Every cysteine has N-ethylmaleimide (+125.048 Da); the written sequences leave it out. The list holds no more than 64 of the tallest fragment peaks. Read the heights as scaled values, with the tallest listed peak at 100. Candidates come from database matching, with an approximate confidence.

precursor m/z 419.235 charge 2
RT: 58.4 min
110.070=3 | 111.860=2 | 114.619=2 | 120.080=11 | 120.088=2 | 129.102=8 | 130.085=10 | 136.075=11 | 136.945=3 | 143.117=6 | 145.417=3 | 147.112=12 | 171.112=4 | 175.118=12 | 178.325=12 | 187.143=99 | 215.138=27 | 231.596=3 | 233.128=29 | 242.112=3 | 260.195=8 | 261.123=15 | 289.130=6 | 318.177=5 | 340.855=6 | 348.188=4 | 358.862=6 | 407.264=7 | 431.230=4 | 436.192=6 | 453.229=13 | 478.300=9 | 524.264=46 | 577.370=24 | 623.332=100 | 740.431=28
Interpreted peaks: 175.118: y(1); 453.229: y(3); 524.264: y(4); 623.332: y(5); 215.138: b(2); 289.130: y(2)-NH3; 187.143: a(2); 143.117: internal VA-CO; 171.112: internal VA; 120.080: F immonium
Best candidate: TLVAFMR
P(correct): 90%
Chemical formula: C38H64N10O9S; Monoisotopic mass: 836.4578 Da; Bonds covered: 4 of 6; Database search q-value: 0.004; Residues the ladder does not order: T1-L2, F5-M6

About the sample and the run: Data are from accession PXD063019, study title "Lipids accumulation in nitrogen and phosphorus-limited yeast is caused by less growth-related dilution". The study covers Yarrowia lipolytica and Rhodotorula toruloides. Experimental condition: strain: IFO0880; material: cells; method: label-free data-dependent acquisition, Orbitrap Fusion Lumos. The enzyme used for digestion was trypsin. Tandem mass spectra were obtained by HCD.